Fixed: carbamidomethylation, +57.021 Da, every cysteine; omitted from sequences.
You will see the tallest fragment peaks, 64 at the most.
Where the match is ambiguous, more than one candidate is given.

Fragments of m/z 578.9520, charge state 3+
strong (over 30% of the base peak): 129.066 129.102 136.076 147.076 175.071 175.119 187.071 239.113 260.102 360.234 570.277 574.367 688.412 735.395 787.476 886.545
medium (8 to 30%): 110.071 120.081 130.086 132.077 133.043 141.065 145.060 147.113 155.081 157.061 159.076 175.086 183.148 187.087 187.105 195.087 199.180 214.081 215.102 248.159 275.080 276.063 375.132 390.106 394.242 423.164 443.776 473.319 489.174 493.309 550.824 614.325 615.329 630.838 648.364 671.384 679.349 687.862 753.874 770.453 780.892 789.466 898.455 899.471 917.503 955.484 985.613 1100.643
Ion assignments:
imm C(cam)	133.043
int(SG)	145.060
a2	147.076
b2-H2O	157.061
int(GE-CO)	159.076
b2	175.071
y1	175.119
int(GE)	187.071
b3-H2O	214.081
int(DV)	215.102
int(NC)	275.080
int(CD)	276.063
y3	360.234
int(CDV)	375.132
int(NCD)	390.106
y7++	394.242
y8++	443.776
y4	473.319
int(NCDV)	489.174
y9++	493.309
y10++	550.824
y5	574.367
y11++	630.838
y6-NH3	671.384
y12-NH3++	679.349
y12++	687.862
y6	688.412
y7-NH3	770.453
y14++	780.892
y7	787.476
y8	886.545
y9	985.613
y10	1100.643
Proposed peptide: SSGENCDVVVNTLGKR
Match probability: 99%
Chemical formula: C69H119N23O27S
Calculated monoisotopic mass: 1733.8366 Da
Taxon: Homo sapiens
Precursor neutral mass: 1733.834 Da
Order not shown by the fragments: G3-E4, G14-K15

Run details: The sample originates from Homo sapiens. Sample conditions: material: urine; clinical group: healthy; extract: protein fraction (ultrafiltration retentate, digested); fraction: fraction 6; method: LC-MS/MS, Q Exactive. Fragmentation was carried out by HCD.